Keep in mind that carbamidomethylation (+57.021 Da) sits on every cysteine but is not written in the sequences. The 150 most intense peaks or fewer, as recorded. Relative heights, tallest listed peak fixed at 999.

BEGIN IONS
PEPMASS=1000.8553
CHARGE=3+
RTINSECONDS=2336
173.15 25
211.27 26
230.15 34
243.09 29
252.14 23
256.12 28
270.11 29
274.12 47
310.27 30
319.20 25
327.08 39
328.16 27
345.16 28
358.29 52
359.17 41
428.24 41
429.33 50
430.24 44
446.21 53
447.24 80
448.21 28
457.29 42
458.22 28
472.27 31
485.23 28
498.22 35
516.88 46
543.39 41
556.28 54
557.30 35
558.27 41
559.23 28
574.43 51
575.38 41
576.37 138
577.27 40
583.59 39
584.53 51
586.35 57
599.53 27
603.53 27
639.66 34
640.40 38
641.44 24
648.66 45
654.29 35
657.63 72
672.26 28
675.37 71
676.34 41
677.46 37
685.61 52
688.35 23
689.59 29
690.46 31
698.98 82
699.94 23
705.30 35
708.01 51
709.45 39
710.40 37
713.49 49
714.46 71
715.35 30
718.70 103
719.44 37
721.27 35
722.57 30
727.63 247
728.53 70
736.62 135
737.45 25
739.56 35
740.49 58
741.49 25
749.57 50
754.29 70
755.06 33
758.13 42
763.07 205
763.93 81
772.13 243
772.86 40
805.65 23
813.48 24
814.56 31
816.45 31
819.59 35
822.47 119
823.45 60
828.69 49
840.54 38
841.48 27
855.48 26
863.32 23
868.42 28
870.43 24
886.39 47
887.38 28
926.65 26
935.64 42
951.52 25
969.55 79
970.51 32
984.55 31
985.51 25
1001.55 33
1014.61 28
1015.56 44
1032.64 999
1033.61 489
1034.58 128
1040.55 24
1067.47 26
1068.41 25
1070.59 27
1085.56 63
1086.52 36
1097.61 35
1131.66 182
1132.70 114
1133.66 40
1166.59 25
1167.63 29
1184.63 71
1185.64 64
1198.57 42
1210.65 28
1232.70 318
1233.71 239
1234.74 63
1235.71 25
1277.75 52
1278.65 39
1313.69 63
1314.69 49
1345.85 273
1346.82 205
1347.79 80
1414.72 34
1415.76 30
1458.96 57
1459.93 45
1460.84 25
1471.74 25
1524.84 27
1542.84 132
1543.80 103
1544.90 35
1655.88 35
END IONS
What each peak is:
319.20  y3 +GDK
447.24  y4 +Q
576.37  y5 +E
675.37  y6 +V
822.47  y7 +F
1032.64  y9 +PL
1131.66  y10 +V
1232.70  y11 +T
1345.85  y12 +I
1458.96  y13 +I
173.15  b2 +GD
274.12  b3 +T
345.16  b4 +A
446.21  b5 +T
688.35  b8 +GAN
816.45  b9 +K
984.55  b11 +PA
1085.56  b12 +T
1184.63  b13 +V
1313.69  b14 +E
1414.72  b15 +T
1471.74  b16 +G
736.62  b16++
1542.84  b17 +A
1655.88  b18 +I
1014.61  y9-H2O
428.24  b5-H2O
485.23  b6-H2O
556.28  b7-H2O
1167.63  b13-NH3
698.98  b15-H2O++
727.63  b16-H2O++
763.07  b17-H2O++
772.13  b17++ or y22+++
448.21  y4 iso1
577.27  y5 iso1
676.34  y6 iso1
823.45  y7 iso1
985.51  b11 iso1
1086.52  b12 iso1
1132.70  y10 iso1
1185.64  b13 iso1
1233.71  y11 iso1
1314.69  b14 iso1
1346.82  y12 iso1
1415.76  b15 iso1
1459.93  y13 iso1
1543.80  b17 iso1
Candidate: GDTATGANKPATVETGAIITVPLFVEQGDK [very strong, 99%]
Elemental formula: C131H214N34O46
Calculated mass: 2999.5451 Da
Matched intensity: 53%
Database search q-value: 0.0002
Observed mass: 2999.544 Da
Order taken from the database: G1-D2, G6-N8, P10-A11, P22-L23, G28-K30

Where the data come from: Recorded for this sample: organism: enrichment culture (Acetobacterium wieringae and Comamonas sp.); material: cells; medium: H2/bicarbonate minimal medium; treatment: isoprene; time: 10 days. enzyme=trypsin. Which instrument and fragmentation? Orbitrap Fusion Lumos and HCD. The fragment scans are low resolution (about ±0.5 m/z).